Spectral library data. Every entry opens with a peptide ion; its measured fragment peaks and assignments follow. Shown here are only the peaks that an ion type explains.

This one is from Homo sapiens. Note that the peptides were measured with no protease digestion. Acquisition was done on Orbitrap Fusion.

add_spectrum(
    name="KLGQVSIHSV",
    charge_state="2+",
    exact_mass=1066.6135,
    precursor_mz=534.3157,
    peaks=[(84.081, 96, "imm(K-NH3)"), (86.097, 27, "imm(L/I)"), (110.072, 100, "imm(H)"), (342.180, 9, "y3"), (525.311, 9, "p-H2O^2"), (726.457, 10, "b7"), (863.516, 15, "b8"), (950.548, 10, "b9")]
)
ID confidence: secure

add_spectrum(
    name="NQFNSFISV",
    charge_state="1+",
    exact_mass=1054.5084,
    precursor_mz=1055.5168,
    peaks=[(184.072, 7, "NS-H2O internal"), (202.083, 7, "NS internal"), (207.113, 5, "SF-CO internal"), (235.108, 5, "SF internal"), (243.110, 42, "b2"), (262.119, 12, "FN internal"), (331.142, 18, "FNS-H2O internal"), (349.152, 19, "FNS internal"), (390.179, 32, "b3"), (487.195, 8, "b4-NH3"), (504.222, 11, "b4"), (574.229, 6, "b5-NH3"), (591.255, 20, "b5"), (666.350, 5, "y6"), (720.314, 16, "b6-H2O"), (721.297, 13, "b6-NH3"), (738.324, 33, "b6"), (813.418, 13, "y7"), (823.414, 6, "a7"), (833.398, 12, "b7-H2O"), (834.382, 49, "b7-NH3"), (851.407, 100, "b7"), (920.428, 7, "b8-H2O"), (921.414, 14, "b8-NH3"), (938.440, 38, "b8"), (1037.506, 16, "p-H2O"), (1038.493, 16, "p-NH3")]
)
ID confidence: secure